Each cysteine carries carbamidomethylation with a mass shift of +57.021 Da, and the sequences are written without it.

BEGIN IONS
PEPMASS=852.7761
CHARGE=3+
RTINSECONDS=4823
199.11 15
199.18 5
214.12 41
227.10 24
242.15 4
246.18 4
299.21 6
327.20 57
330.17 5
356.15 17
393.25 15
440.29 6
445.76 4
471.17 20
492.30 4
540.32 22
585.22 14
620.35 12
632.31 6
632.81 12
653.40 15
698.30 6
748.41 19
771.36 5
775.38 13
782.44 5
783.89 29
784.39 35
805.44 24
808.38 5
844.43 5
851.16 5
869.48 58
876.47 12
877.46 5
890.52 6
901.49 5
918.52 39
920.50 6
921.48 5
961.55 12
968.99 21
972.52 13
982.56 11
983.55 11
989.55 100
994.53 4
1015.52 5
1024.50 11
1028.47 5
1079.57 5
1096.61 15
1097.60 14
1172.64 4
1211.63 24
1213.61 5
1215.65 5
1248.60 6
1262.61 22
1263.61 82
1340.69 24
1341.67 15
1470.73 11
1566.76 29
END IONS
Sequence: LQLHQQGLAPEEDNLSEIFFVK with an M+1 precursor
Confidence: 0.90
Modifications: none
Formula: C116H179N29O36
Intensity explained: 66%
Order not fixed by the main ion series: L1-Q2, L3-H4, P10-E11, V21-K22
Assigned peaks: 246.18 (y2), 393.25 (y3), 540.32 (y4), 653.40 (y5), 327.20 (y5(2+)), 782.44 (y6), 869.48 (y7), 982.56 (y8), 1096.61 (y9), 1211.63 (y10), 1340.69 (y11), 1566.76 (y13), 783.89 (y13(2+)), 242.15 (b2), 492.30 (b4), 620.35 (b5), 748.41 (b6), 805.44 (b7), 918.52 (b8), 989.55 (b9), 1215.65 (b11), 1079.57 (y9-NH3), 775.38 (y13-NH3(2+)), 901.49 (b8-NH3), 972.52 (b9-NH3), 890.52 (a8), 199.11 (internal-PE-CO), 227.10 (internal-PE), 330.17 (internal-LSE), 356.15 (internal-PEE), 471.17 (internal-PEED), 585.22 (internal-PEEDN), 698.30 (internal-PEEDNL), 784.39 (y13(2+) 13C)

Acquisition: This one is from Homo sapiens. The sample: strain: U2OS; treatment: hydroxyurea; time: 2 h; extract: His10-SUMO-2 conjugate purification (denaturing). Protein digestion was performed with trypsin. MS/MS fragmentation: HCD.